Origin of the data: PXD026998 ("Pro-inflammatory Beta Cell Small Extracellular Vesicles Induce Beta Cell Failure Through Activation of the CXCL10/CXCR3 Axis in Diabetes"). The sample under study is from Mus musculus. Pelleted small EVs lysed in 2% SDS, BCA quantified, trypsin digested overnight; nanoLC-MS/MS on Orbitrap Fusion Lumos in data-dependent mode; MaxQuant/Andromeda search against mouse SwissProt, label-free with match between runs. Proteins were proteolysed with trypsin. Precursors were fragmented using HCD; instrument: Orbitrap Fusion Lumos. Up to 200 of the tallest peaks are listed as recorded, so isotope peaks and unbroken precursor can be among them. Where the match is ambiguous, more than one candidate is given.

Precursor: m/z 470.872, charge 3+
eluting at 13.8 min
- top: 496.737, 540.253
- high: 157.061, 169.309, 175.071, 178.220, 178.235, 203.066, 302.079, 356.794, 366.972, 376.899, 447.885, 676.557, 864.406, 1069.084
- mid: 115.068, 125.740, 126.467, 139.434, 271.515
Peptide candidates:
1. SDESGAEETDKSR | 0.90
PTMs: none | Intensity explained: 35% | Protein: THO complex subunit 2 (Thoc2, B1AZI6) | Organism: Mus musculus | Precursor neutral mass: 1409.594 Da
Ions assigned: y10²⁺ = 540.253 | y9²⁺ = 496.737 | b2 = 203.066 | a2 = 175.071 | y7 = 864.406